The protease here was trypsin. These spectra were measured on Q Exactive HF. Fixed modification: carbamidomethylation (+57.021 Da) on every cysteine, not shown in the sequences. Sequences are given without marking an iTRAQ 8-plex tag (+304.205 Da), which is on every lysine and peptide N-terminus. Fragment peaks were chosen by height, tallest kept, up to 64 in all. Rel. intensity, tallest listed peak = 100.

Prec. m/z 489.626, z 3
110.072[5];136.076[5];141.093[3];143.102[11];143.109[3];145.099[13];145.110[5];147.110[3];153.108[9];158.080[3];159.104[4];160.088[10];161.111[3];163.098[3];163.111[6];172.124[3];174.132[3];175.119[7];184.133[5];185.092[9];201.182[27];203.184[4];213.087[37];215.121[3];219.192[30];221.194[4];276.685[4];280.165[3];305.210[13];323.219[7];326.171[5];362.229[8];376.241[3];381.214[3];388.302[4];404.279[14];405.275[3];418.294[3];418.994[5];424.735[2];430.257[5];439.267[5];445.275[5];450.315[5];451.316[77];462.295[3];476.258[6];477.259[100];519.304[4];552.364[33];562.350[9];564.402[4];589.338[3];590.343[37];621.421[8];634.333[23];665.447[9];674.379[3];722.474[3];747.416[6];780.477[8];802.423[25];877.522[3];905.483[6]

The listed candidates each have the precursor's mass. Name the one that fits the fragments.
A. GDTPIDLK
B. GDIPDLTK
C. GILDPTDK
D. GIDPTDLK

Answer: B
Matched b and y ions stand at 4 for A, 11 for B, 2 for C and 7 for D.

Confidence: high
Marked peaks:
451.316	y1
552.364	y2
276.685	y2++
665.447	y3
780.477	y4
877.522	y5
439.267	y5++
362.229	b1
477.259	b2
590.343	b3
802.423	b5
430.257	y5-H2O++
562.350	a3
185.092	internal-PD-CO
213.087	internal-PD
326.171	internal-DIP
305.210	intact tag